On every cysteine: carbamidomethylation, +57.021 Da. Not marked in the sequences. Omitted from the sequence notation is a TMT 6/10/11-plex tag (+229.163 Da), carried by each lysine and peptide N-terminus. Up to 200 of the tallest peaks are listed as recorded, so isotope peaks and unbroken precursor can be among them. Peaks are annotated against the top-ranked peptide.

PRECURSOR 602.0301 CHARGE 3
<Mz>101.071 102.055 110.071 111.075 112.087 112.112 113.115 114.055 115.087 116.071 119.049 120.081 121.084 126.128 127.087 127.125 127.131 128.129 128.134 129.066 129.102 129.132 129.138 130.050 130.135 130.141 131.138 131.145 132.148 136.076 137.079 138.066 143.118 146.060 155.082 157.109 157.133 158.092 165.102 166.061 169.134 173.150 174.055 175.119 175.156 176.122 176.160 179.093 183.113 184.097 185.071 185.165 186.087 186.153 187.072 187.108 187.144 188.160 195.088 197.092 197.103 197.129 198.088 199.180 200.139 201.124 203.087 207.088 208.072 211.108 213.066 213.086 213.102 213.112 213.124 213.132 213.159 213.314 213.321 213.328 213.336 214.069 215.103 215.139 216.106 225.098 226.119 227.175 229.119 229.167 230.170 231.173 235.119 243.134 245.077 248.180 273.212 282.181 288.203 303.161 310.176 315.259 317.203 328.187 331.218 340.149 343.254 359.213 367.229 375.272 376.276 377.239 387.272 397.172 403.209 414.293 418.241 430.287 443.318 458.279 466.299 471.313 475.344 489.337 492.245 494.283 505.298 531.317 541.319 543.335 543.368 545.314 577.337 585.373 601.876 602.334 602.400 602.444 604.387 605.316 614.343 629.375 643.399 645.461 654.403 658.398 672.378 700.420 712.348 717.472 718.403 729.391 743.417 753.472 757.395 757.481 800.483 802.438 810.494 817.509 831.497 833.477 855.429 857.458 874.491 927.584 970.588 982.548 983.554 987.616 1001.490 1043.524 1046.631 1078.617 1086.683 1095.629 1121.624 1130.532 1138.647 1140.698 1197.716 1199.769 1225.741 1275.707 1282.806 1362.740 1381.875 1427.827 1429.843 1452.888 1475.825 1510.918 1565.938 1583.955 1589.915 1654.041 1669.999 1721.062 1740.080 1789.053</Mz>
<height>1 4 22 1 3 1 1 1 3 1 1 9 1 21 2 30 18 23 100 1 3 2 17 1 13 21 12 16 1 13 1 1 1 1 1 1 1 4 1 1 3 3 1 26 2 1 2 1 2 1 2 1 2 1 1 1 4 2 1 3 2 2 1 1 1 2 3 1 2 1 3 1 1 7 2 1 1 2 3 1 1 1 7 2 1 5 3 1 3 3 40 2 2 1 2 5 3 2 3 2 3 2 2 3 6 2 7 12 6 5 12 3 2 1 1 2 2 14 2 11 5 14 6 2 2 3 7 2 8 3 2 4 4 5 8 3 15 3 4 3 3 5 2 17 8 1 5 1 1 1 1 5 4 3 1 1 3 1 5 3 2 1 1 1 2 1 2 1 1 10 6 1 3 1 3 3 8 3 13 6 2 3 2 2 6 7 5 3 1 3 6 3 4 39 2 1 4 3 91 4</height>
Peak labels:
  175.119 y(1)
  288.203 y(2)
  645.461 y(3)
  817.509 y(5)
  987.616 y(7)
  1086.683 y(8)
  1199.769 y(9)
  359.213 b(1)
  458.279 b(2)
  605.316 b(3)
  718.403 b(4)
  874.491 b(6)
  157.109 y(1)-H2O
  158.092 y(1)-NH3
  800.483 y(5)-NH3
  970.588 y(7)-NH3
  1282.806 y(10)-CH4SO
  1381.875 y(11)-CH4SO
  541.319 b(3)-CH4SO
  654.403 b(4)-CH4SO
  753.472 b(5)-CH4SO
  810.494 b(6)-CH4SO
  1095.629 b(9)-CH4SO
  1452.888 b(10)-CH4SO
  331.218 a(1)
  430.287 a(2)
  102.055 immonium E
  112.087 immonium R-NH3
  230.170 cleaved tag
  126.128 tag reporter
  127.125 tag reporter
  127.131 tag reporter
  128.129 tag reporter
  128.134 tag reporter
  129.132 tag reporter
  129.138 tag reporter
  130.135 tag reporter
  130.141 tag reporter
  131.138 tag reporter
  131.145 tag reporter
  132.148 tag reporter 13C
  176.122 y(1) 13C
  231.173 cleaved tag 13C
Rank 1: EVM[Oxidation]LVGIGDKIR [confident, 99%]
Chemical formula: C74[13C]8H144N18[15N]2O22S | Theoretical neutral mass: 1803.0694 Da | Explained intensity: 45% | Source protein: ATP synthase F(1) complex subunit gamma, mitochondrial (ATP5F1C, P36542)

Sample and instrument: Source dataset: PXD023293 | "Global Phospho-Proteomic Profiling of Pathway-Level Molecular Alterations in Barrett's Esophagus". Material from Homo sapiens was analysed. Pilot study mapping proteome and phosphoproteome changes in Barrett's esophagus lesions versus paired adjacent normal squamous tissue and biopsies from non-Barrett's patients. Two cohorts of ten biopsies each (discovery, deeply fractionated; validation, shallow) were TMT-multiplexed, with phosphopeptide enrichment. The sample: material: esophageal biopsy; multiplexed: Barrett's esophagus, paired adjacent normal and non-Barrett's control biopsies. The sample was digested using trypsin. Spectra from Q Exactive HF-X. Peaks come from MaxQuant's processed lists, in which most multiply charged fragments are given as 1+.